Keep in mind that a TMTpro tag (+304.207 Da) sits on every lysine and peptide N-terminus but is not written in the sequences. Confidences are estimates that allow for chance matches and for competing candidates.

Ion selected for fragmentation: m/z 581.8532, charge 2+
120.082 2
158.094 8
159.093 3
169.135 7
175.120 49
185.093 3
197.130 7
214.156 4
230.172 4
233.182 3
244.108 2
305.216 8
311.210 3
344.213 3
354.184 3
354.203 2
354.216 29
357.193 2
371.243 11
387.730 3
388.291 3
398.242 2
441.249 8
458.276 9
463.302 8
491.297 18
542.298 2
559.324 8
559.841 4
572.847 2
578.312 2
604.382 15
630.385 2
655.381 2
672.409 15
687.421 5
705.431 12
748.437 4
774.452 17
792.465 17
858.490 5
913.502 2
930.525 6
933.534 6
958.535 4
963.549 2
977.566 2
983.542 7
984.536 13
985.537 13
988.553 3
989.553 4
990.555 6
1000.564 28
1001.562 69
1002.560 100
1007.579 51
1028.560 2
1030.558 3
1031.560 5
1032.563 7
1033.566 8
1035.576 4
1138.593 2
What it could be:
* WLTSPVR (prob. 99%)
PTMs: only the fixed ones
Cleavages seen: 5 of 6
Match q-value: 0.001
Precursor neutral mass: 1161.692 Da
Ions assigned: 158.094: y1-17; 159.093: imm(W); 175.120: y1; 305.216: whole tag; 354.216: y3-17; 371.243: y3; 441.249: y4-17; 458.276: y4; 463.302: a1; 491.297: b1; 542.298: y5-17; 559.324: y5; 572.847: precursor-18^2+; 604.382: b2; 655.381: y6-17; 672.409: y6; 687.421: b3-18; 705.431: b3; 774.452: b4-18; 792.465: b4

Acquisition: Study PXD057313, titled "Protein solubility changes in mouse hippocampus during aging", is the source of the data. The sample originates from Mus musculus. Enzyme: trypsin. The mass spectrometer used was Orbitrap Exploris 480, with HCD as the fragmentation method.